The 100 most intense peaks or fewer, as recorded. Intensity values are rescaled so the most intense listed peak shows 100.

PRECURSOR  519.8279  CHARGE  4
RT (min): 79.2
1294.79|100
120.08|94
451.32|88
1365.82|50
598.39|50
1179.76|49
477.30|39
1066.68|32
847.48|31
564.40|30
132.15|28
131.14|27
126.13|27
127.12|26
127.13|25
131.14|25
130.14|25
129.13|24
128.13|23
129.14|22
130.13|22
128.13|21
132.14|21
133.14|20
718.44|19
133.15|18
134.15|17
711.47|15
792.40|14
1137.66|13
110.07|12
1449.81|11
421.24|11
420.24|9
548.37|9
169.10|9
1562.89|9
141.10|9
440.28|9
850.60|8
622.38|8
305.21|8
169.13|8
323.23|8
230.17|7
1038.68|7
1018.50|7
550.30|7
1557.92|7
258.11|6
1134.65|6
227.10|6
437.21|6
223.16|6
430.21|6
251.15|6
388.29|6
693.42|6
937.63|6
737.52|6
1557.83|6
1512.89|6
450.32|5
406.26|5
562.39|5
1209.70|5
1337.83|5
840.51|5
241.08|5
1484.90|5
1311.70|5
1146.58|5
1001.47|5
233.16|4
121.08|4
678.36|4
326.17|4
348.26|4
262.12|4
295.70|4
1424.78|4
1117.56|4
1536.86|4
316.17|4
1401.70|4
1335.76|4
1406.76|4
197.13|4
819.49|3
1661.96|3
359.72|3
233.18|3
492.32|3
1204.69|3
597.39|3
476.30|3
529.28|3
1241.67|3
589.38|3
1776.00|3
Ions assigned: 451.32 -> y_1 +K[+304.2071], 564.40 -> y_2 +L, 711.47 -> y_3 +F, 737.52 -> b_1 +[+304.2071]-K[+304.2071], 850.60 -> b_2 +I, 937.63 -> b_3 +S, 1066.68 -> b_4 +E, 1179.76 -> b_5 +L, 1294.79 -> b_6 +D, 1365.82 -> b_7 +A, 1512.89 -> b_8 +F, 1038.68 -> a_4, 1337.83 -> a_7, 1484.90 -> a_8, 120.08 -> imm F, 305.21 -> whole tag, 126.13 -> reporter ion, 127.12 -> reporter ion, 127.13 -> reporter ion, 128.13 -> reporter ion, 128.13 -> reporter ion, 129.13 -> reporter ion, 129.14 -> reporter ion, 130.13 -> reporter ion, 130.14 -> reporter ion, 131.14 -> reporter ion, 131.14 -> reporter ion, 132.14 -> reporter ion, 132.15 -> reporter ion, 133.14 -> reporter ion, 133.15 -> reporter ion, 134.15 -> reporter ion, 121.08 -> imm F+i
Sequence: [+304.2071]-K[+304.2071]ISELDAFLK[+304.2071], 99%
Modified residues: a TMTpro tag on the N-terminus, a TMTpro tag on K1 and a TMTpro tag on K10 | Intensity explained: 64% | Backbone bonds with an ion: 9 of 9 | Protein match: Proteasome activator complex subunit 1 (Psme1, Q63797) | Position in protein: 36-45 | Protein's organism: Rattus norvegicus | Residues whose order the peaks leave open: none

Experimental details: Source species: Rattus norvegicus. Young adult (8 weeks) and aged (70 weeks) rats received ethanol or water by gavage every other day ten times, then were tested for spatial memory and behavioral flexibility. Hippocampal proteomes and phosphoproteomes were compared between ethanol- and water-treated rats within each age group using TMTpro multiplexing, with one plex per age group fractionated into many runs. Sample details: material: hippocampus; time: young adult (8 weeks old at start); tmt mix: ethanol gavage and water gavage rats; fraction: 13. Protease: trypsin. Instrument for these spectra: Q Exactive HF.